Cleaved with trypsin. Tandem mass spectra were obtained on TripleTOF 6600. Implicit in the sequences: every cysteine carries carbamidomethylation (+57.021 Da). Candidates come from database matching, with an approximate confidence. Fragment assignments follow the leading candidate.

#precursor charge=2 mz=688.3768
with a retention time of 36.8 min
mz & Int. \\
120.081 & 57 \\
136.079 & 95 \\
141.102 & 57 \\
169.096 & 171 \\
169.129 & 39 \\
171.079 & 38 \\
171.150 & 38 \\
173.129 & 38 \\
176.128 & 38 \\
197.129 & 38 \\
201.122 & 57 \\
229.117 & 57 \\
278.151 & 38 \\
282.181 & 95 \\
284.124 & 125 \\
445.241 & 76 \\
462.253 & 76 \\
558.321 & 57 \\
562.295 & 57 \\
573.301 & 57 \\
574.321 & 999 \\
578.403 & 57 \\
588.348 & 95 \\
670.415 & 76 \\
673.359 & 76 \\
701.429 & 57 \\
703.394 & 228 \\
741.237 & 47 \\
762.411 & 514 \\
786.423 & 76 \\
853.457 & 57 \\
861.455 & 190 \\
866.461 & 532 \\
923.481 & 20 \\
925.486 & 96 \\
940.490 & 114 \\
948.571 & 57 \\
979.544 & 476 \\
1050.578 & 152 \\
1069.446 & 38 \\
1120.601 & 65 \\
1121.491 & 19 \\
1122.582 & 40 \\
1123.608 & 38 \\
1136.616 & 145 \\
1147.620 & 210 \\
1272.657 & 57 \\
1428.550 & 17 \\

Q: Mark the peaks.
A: 462.25 y4, 703.39 y6, 866.46 y7, 979.54 y8, 1050.58 y9, 1147.62 y10, 574.32 y10(2+), 229.12 b2, 673.36 b6, 201.12 a2, 141.10 int. PA-28, 169.10 int. PA, 282.18 int. PAL, 284.12 int. DPA, 445.24 int. PALY, 136.08 Imm-Y

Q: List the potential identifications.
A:
* LDPALYIQDISK [confident, 99%]